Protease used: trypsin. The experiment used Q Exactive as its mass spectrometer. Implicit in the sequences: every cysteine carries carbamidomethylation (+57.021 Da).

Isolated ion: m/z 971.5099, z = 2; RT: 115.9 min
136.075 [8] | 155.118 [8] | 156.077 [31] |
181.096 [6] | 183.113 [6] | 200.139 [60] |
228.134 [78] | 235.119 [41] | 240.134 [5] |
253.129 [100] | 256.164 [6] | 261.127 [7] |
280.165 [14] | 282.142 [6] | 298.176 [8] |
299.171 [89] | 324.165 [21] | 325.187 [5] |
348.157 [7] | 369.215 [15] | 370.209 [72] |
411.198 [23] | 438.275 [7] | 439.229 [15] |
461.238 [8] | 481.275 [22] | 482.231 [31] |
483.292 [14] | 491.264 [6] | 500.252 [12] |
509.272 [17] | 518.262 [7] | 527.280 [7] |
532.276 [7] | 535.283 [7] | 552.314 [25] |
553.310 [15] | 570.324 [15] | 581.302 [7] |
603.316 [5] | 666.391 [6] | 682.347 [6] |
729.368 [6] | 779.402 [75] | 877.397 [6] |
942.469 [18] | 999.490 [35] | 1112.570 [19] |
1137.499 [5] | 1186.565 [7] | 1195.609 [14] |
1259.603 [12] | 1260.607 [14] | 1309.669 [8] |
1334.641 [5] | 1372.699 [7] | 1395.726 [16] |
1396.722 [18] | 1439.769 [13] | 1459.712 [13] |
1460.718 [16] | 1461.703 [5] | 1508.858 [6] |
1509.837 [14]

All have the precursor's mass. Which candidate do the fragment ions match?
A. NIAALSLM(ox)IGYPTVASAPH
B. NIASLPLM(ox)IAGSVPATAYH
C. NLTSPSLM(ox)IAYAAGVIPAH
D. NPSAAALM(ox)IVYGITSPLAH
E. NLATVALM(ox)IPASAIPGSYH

Pick A, NIAALSLM(ox)IGYPTVASAPH. A count of matched b and y ions gives 20 for A, 3 for B, 3 for C, 1 for D and 9 for E.

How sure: secure
Fragment annotation: 136.075 -> immonium Y; 156.077 -> y1; 200.139 -> a2; 228.134 -> b2; 235.119 -> y2-H2O; 253.129 -> y2; 256.164 -> int IAA; 261.127 -> int LM(ox); 280.165 -> int PTV-H2O; 282.142 -> b3-NH3; 298.176 -> int PTV; 299.171 -> b3; 324.165 -> y3; 348.157 -> int SLM(ox); 369.215 -> int PTVA; 370.209 -> b4; 411.198 -> y4; 461.238 -> int YPTV; 482.231 -> y5; 483.292 -> b5; 500.252 -> y10^2; 527.280 -> int PTVASA; 552.314 -> b6-H2O; 570.324 -> b6; 581.302 -> y6; 666.391 -> b7-NH3; 682.347 -> y7; 779.402 -> y8; 942.469 -> y9; 999.490 -> y10; 1112.570 -> y11; 1195.609 -> y12-CH4SO; 1259.603 -> y12; 1260.607 -> y12 13C; 1372.699 -> y13; 1395.726 -> y14-CH4SO; 1396.722 -> y14-CH4SO 13C; 1459.712 -> y14; 1460.718 -> y14 13C